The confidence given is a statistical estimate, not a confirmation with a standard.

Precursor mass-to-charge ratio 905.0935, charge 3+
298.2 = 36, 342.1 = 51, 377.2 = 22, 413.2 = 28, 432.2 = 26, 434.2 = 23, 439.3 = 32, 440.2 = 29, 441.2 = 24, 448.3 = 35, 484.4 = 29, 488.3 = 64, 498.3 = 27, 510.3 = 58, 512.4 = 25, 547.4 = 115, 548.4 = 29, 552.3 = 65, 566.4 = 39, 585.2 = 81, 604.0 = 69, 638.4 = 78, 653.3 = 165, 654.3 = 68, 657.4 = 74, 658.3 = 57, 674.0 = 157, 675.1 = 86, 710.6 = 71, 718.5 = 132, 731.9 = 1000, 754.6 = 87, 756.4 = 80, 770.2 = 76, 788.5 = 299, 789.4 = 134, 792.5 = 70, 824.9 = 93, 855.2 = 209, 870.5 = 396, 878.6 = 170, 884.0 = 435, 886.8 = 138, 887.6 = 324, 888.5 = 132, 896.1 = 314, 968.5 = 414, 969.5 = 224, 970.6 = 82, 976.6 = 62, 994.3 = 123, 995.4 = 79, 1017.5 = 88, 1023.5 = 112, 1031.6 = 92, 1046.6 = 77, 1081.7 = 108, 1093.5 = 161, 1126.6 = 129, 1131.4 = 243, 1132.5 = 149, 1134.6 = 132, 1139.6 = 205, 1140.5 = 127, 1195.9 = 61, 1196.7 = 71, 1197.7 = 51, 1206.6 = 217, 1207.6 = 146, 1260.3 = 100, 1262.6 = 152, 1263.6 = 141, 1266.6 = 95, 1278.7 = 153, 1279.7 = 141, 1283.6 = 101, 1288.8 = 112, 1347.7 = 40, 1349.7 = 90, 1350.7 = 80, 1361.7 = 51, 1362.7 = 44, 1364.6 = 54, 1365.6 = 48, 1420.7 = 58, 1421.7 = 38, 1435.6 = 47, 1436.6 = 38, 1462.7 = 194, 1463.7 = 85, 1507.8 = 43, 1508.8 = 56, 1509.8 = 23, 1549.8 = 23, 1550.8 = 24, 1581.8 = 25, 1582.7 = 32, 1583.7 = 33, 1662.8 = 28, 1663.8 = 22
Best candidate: HGEEVTPEDVLSAAM(ox)YPDVFAHFK(+8)
Confidence: 99%
Formula: C116[13C]6H177N27[15N]2O39S; Calculated monoisotopic mass: 2712.2621 Da; Matched intensity: 34%; Bond coverage: 16 of 23; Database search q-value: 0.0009; Measured neutral mass: 2712.259 Da; Residues the ladder does not order: E3-V5, P7-D9, P17-D18, H22-K24
Fragment ions: y(3) = 439.3 | y(4) = 510.3 | y(5) = 657.4 | y(6) = 756.4 | y(8) = 968.5 | y(9)(2+) = 566.4 | y(10) = 1278.7 | y(11) = 1349.7 | y(12) = 1420.7 | y(13) = 1507.8 | y(13)(2+) = 754.6 | y(19)(2+) = 1081.7 | y(22)(2+) = 1260.3 | y(23)(2+) = 1288.8 | b(5) = 552.3 | b(6) = 653.3 | b(9) = 994.3 | b(10) = 1093.5 | b(10)(2+) = 547.4 | b(11)(2+) = 604.0 | b(13) = 1364.6 | b(14) = 1435.6 | b(14)(2+) = 718.5 | b(15) = 1582.7 | b(13)-H2O(2+) = 674.0 | y(20)(2+) or y(9) = 1131.4 | b(11) or b(22)(2+) = 1206.6 | b(6) 13C = 654.3 | y(8) 13C = 969.5 | b(9) 13C = 995.4 | y(10) 13C = 1279.7 | y(11) 13C = 1350.7 | b(13) 13C = 1365.6 | y(12) 13C = 1421.7 | b(14) 13C = 1436.6 | b(15) 13C = 1583.7

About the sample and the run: This sample is of Homo sapiens origin. Sample details: strain: 293T; material: cell lysate; extract: streptavidin affinity purification. Proteins were digested with trypsin. Instrument = LTQ Orbitrap Velos. Fragment masses are of low resolution, good to about 0.5 m/z.